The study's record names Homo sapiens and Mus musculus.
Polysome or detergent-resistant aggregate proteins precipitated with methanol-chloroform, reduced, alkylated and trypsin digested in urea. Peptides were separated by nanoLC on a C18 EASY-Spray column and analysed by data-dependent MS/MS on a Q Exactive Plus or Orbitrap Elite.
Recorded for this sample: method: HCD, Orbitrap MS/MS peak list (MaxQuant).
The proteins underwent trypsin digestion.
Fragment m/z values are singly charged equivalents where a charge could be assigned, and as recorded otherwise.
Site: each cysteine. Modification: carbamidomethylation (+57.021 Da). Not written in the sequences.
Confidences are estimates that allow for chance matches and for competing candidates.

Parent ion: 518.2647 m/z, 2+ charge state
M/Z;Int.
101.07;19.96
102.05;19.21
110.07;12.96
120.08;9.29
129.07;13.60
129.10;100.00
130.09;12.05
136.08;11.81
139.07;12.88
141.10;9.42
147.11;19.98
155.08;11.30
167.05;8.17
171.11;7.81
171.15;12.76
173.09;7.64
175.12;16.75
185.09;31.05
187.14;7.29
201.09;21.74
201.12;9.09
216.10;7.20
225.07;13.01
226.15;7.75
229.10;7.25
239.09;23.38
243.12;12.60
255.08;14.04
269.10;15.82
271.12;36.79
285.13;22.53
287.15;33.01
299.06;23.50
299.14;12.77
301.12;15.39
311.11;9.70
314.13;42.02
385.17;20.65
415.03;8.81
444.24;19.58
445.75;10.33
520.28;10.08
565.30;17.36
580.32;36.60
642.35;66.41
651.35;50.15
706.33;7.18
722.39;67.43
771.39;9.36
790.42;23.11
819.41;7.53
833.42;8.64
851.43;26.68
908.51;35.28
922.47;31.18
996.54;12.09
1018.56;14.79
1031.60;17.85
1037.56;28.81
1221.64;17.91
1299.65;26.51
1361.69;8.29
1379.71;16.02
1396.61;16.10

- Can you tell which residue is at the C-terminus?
  Arginine (R)

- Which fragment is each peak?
  - y1 +R, 175.12
- y5, 580.32
- y6 +A, 651.35
- y7 +A, 722.39
- y8 +E, 851.43
- y9 +A, 922.47
- b2 +(+42.01)-AA, 185.09
- b3 +E, 314.13
- b4 +A, 385.17
- y8-18, 833.42
- immonium E, 102.05
- immonium Y, 136.08

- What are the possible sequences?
  (+42.01)-AAEAAGGKYR (very strong, 99%)

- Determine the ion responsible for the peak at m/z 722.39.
  m/z 722.39 is labelled y7, which refers to the last 7 residues (AAGGKYR), charge 1+.

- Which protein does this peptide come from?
  Exocyst complex component 4 (EXOC4, Q96A65, Homo sapiens), residues 2 to 11 (not unique: other genes encoding it, 1).

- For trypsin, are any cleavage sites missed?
  1 found, after K8.